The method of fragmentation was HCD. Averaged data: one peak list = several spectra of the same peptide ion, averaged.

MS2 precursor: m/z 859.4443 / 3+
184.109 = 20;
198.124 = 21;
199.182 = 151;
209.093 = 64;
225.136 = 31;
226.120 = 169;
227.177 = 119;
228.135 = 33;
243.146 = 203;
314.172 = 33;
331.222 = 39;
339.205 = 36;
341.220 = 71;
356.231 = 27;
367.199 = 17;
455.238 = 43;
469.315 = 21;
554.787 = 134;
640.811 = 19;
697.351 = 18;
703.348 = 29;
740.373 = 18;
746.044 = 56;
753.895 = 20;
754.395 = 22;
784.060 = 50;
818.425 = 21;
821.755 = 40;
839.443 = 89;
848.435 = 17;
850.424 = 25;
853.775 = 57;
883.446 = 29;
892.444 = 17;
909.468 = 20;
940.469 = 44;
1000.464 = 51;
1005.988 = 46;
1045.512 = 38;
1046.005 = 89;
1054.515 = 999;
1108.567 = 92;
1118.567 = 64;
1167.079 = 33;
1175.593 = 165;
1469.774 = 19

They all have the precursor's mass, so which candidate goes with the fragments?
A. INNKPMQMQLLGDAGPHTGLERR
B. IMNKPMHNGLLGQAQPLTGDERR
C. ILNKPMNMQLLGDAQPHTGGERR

Answer: C, ILNKPMNMQLLGDAQPHTGGERR. Matched b and y ions per candidate: 2 for A, 2 for B and 17 for C.

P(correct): 99%
What each peak is:
1054.515 y19 2+
243.146 internal-NK
226.120 internal-QP
1175.593 y21 2+
199.182 a2
554.787 y10 2+
227.177 b2
1108.567 y10
1046.005 y19-NH3 2+
341.220 b3
1118.567 y20 2+
853.775 precursor-NH3 3+
746.044 y20 3+
784.060 y21 3+
1005.988 y18 2+
940.469 y17 2+
455.238 y8 2+
821.755 y22 3+
331.222 y2
1045.512 y19-H2O 2+
1167.079 y21-NH3 2+
228.135 internal-LN
883.446 y16 2+
356.231 internal-LNK
754.395 y14 2+ M+1
198.124 internal-QP-CO
469.315 b4
909.468 y8
753.895 y14 2+
640.811 y12 2+
697.351 y13 2+
892.444 y8-NH3